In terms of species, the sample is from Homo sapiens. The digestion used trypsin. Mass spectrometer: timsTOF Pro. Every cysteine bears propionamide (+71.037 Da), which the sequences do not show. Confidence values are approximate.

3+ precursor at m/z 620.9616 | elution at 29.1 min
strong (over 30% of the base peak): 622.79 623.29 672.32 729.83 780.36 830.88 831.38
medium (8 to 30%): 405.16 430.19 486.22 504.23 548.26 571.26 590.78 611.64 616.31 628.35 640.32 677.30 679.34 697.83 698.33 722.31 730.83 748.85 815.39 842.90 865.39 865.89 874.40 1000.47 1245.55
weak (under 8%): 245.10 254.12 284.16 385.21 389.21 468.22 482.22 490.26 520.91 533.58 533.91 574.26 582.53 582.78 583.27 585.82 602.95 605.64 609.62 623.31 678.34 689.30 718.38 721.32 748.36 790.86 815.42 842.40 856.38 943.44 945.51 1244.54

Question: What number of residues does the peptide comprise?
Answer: 16 residues.

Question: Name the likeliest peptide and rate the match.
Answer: ISTTDVPM[+15.9949]GQHNFQNR (99%)

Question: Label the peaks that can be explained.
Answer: {"284.16": "b3-H2O", "385.21": "b4-H2O", "405.16": "int STTD", "574.26": "y9++", "583.27": "b11-H2O++", "590.78": "y10-CH4SO++", "622.79": "y10++", "623.29": "y10++ isotope", "640.32": "y11-CH4SO++", "672.32": "y11++", "678.34": "y5", "721.32": "y12-NH3++", "729.83": "y12++", "748.36": "y13-CH4SO++", "780.36": "y13++", "815.39": "y6", "830.88": "y14++", "831.38": "y14++ isotope", "842.40": "y15-CH4SO++", "865.39": "y15-H2O++", "865.89": "y15-NH3++", "874.40": "y15++", "943.44": "y7", "1000.47": "y8", "1244.54": "y10", "1245.55": "y10 isotope"}

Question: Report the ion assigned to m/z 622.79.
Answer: The peak at m/z 622.79 comes from y10++, that is, the last 10 residues (PMGQHNFQNR), charge 2+.

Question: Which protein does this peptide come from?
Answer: Adenylate cyclase type 2 (ADCY2, Q08462), residues 523 to 538.

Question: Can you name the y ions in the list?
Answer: y5, y6, y7, y8, y9, y10, y11, y12, y13, y14 and y15.